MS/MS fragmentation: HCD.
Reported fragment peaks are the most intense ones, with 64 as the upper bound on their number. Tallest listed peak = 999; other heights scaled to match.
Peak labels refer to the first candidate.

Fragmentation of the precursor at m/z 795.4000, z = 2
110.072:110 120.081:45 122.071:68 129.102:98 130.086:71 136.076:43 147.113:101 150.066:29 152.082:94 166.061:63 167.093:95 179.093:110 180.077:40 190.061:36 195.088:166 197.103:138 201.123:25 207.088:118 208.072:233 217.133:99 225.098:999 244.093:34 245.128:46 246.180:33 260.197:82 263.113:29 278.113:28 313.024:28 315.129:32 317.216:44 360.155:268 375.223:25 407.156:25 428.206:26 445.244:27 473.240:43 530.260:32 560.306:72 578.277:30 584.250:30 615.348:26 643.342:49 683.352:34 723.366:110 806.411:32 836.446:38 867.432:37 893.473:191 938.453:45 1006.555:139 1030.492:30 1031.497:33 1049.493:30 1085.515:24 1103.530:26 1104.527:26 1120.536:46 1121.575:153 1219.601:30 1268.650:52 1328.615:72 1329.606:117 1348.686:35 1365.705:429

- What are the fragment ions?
  m/z 147.113: y(1) +K
m/z 246.180: y(2) +V
m/z 317.216: y(3) +A
m/z 560.306: y(5) +NE
m/z 723.366: y(6) +Y
m/z 836.446: y(7) +L
m/z 893.473: y(8) +G
m/z 1006.555: y(9) +L
m/z 1121.575: y(10) +D
m/z 1268.650: y(11) +F
m/z 1365.705: y(12) +P
m/z 683.352: y(12)(2+)
m/z 225.098: b(2) +SH
m/z 584.250: b(5) +PFD
m/z 867.432: b(8) +LGL
m/z 1030.492: b(9) +Y
m/z 129.102: y(1)-18
m/z 130.086: y(1)-17
m/z 1348.686: y(12)-17
m/z 207.088: b(2)-18
m/z 197.103: a(2)
m/z 217.133: PF-28 internal
m/z 244.093: NE internal
m/z 245.128: PF internal
m/z 278.113: YN internal
m/z 315.129: NEA internal
m/z 360.155: PFD internal
m/z 407.156: YNE internal
m/z 473.240: PFDL internal
m/z 530.260: PFDLG internal
m/z 643.342: PFDLGL internal
m/z 110.072: immonium H
m/z 120.081: immonium F
m/z 136.076: immonium Y
m/z 1031.497: b(9)+i

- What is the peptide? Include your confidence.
  SHPFDLGLYNEAVK
Reliability: firm, 99%
Lower-ranked matches: none found

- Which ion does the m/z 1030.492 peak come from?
  m/z 1030.492 is assigned as b(9), that is, the first 9 residues (SHPFDLGLY), charge 1+.